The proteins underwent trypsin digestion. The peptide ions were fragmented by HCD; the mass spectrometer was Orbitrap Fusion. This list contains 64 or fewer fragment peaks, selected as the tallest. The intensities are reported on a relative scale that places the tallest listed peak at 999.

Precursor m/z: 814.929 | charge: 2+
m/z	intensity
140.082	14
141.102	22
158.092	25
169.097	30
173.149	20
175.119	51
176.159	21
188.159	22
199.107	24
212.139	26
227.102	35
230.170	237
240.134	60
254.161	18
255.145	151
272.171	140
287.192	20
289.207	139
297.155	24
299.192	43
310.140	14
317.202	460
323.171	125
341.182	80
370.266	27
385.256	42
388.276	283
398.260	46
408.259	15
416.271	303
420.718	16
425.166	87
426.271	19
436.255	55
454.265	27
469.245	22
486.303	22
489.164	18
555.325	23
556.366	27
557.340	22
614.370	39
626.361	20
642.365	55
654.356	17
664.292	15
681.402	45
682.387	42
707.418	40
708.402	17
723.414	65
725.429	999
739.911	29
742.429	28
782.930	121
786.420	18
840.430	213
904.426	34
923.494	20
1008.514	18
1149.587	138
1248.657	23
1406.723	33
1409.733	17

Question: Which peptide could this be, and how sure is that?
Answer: [TMT6plex]-SVPEM[Oxidation]DPAATIPR
Est. probability: 99%
Other contenders: none

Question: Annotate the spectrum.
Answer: [(141.102, "internal PA-CO"), (158.092, "y1-NH3"), (169.097, "internal PA"), (175.119, "y1"), (199.107, "internal PE-CO"), (227.102, "internal PE"), (230.170, "cleaved tag"), (240.134, "internal PAA"), (254.161, "y2-H2O"), (255.145, "y2-NH3"), (272.171, "y2"), (289.207, "a1"), (317.202, "b1"), (341.182, "internal PAAT"), (385.256, "y3"), (388.276, "a2"), (398.260, "b2-H2O"), (416.271, "b2"), (454.265, "internal PAATI"), (486.303, "y4"), (489.164, "internal PEM[Oxidation]D"), (557.340, "y5"), (614.370, "a4"), (642.365, "b4"), (707.418, "y7-H2O"), (708.402, "y7-NH3"), (725.429, "y7"), (782.930, "p-CH4SO++"), (840.430, "b6-CH4SO"), (904.426, "b6"), (923.494, "y9-CH4SO"), (1008.514, "b8-CH4SO"), (1149.587, "y11-CH4SO"), (1248.657, "y12-CH4SO")]